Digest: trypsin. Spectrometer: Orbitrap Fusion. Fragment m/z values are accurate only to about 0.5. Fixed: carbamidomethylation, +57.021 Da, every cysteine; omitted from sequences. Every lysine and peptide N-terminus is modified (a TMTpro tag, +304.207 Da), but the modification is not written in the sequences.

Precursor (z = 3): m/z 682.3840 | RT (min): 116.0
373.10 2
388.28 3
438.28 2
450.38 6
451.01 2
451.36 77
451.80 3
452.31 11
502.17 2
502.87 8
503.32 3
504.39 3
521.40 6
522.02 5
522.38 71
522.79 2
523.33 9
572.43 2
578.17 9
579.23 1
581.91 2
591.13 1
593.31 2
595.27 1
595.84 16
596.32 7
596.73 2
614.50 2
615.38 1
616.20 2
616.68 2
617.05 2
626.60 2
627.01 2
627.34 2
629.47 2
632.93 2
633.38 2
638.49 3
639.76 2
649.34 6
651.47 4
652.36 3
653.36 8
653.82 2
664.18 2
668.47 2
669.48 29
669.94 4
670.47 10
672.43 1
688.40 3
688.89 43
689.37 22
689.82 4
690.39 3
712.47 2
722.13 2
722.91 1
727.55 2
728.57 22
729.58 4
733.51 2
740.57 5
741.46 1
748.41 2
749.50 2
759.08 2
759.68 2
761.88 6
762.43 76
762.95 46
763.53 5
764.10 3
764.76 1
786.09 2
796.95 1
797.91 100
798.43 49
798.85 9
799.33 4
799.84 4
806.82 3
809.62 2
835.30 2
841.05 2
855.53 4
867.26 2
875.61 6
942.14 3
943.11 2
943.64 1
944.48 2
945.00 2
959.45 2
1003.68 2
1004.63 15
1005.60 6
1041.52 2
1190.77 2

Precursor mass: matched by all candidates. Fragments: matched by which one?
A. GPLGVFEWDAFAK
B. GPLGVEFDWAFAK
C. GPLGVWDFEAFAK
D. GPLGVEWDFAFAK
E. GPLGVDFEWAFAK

It is A, GPLGVFEWDAFAK. How many b and y ions match? 13 for A, 11 for B, 7 for C, 9 for D and 7 for E.

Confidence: 0.99
Peak identities:
451.36: y1
502.87: b7^2
521.40: y6^2
522.38: y2
595.84: b8^2
629.47: b4
651.47: y3-H2O
653.36: b9^2
669.48: y3
688.89: b10^2
728.57: b5 or y10-H2O^2
740.57: y4
741.46: y4 13C
762.43: b11^2
797.91: b12^2
855.53: y5
875.61: b6
1004.63: b7
1005.60: b7 13C
1190.77: b8